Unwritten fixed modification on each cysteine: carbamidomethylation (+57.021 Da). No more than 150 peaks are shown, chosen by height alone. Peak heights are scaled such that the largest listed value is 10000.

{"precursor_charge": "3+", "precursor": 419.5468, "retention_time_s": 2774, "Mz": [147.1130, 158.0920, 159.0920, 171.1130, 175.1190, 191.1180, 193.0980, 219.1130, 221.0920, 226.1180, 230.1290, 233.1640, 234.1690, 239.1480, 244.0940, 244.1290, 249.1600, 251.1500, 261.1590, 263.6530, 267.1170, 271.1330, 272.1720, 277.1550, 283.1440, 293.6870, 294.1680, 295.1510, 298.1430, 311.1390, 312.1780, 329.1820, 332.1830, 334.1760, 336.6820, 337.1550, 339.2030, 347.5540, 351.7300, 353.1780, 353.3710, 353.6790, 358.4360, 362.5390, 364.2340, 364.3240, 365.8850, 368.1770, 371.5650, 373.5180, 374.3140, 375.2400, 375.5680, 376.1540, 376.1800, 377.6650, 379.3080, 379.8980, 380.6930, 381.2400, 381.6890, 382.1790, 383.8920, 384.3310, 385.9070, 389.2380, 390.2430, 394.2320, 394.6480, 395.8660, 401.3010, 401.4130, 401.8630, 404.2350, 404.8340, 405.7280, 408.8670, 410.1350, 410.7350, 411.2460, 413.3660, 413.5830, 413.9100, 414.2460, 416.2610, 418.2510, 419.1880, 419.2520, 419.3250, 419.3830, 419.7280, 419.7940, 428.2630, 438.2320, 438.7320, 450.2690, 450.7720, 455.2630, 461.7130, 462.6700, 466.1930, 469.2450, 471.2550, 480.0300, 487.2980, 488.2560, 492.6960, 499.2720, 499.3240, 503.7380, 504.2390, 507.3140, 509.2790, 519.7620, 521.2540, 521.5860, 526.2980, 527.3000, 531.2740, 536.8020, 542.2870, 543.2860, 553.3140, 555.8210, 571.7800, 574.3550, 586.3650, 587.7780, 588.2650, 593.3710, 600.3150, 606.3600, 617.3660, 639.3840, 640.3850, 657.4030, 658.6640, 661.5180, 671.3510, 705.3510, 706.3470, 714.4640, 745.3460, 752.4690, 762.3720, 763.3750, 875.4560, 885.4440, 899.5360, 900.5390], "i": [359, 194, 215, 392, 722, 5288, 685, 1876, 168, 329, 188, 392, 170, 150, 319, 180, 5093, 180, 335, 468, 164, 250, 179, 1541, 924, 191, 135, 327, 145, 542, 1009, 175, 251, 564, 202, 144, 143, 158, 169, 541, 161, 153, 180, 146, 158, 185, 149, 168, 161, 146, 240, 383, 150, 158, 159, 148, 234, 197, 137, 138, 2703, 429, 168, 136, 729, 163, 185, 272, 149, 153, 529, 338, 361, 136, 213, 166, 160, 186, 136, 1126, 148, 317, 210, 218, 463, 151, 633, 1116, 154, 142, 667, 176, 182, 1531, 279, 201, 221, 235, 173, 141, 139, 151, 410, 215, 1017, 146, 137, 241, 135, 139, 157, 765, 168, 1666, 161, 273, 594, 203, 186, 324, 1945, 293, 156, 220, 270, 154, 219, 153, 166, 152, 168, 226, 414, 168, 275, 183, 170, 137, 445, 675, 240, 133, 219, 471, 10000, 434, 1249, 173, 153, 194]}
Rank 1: AFYIGYMVHR
Confidence: confident, 99%
Could also be: none in contention
Molecular formula: C60H85N15O13S
Precursor mass error: +1.1 ppm
Matched intensity: 60%
Bond coverage: 9 of 9
Species: Toxoplasma gondii
Stretches of unproven order: none
Peak identities:
y1-NH3	158.0920
int IG	171.1130
y1	175.1190
a2	191.1180
int GY-CO	193.0980
b2	219.1130
int GY	221.0920
int YI-CO	249.1600
int YI	277.1550
int FY-CO	283.1440
y2-H2O	294.1680
y2-NH3	295.1510
int FY	311.1390
y2	312.1780
int YIG	334.1760
y5^2	353.1780
y5^2 M+1	353.6790
int MVH	368.1770
y6^2	381.6890
b3	382.1790
y9^3	395.8660
y3	411.2460
y7^2	438.2320
y7^2 M+1	438.7320
y8^2	519.7620
y4	542.2870
y4 M+1	543.2860
y5	705.3510
y6-NH3	745.3460
y6	762.3720
y6 M+1	763.3750
y7	875.4560

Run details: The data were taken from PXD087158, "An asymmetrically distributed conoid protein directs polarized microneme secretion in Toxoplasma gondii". In terms of species, the sample is from Toxoplasma gondii ME49. Sample conditions: extract: streptavidin enrichment of biotinylated proteins, in-gel tryptic digest. Enzyme used for proteolysis: trypsin.